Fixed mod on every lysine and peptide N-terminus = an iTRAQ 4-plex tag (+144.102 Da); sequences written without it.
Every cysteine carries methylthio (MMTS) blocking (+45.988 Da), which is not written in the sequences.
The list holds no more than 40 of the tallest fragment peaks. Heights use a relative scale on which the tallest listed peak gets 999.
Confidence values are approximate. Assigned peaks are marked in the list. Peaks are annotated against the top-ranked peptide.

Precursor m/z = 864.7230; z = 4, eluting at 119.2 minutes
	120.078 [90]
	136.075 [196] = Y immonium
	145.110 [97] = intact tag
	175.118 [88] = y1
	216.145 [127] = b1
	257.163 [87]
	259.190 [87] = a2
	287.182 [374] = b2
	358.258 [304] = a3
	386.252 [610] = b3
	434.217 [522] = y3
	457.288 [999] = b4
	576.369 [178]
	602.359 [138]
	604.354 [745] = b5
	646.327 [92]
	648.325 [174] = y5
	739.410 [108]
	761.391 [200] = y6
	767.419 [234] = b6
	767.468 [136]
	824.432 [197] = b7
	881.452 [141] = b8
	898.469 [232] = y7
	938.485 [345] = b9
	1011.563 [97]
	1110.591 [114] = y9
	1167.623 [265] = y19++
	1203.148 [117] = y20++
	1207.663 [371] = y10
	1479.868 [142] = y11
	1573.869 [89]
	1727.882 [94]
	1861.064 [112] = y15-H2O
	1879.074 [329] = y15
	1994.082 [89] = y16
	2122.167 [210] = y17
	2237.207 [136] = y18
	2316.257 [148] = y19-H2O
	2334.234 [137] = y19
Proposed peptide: AAVAFYGGGIAPDQDSVGRKPVLHLVDQMR [high, 99%]
Elemental formula: C148[13C]6H247N43[15N]2O43S
Matched intensity: 88%
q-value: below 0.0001
Source protein: Dienelactone hydrolase family protein (DN052_14775, A0A2W1JZP9)
Residues: 136-165
Observed mass: 3454.863 Da
Order not fixed by the main ion series: S16-R19, V22-L23, V26-D27, Q28-M29

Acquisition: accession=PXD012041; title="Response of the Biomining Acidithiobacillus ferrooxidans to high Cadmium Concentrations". In terms of species, the sample is from Acidithiobacillus ferrooxidans ATCC 53993. Conditions of this sample: strain: ATCC 53993; material: cells; itraq mix: control (114), adapted to 100 mM CdSO4 (115), 60 min shock in 75 mM CdSO4 (116). The proteins were cleaved with trypsin. Instrument used: TripleTOF 5600.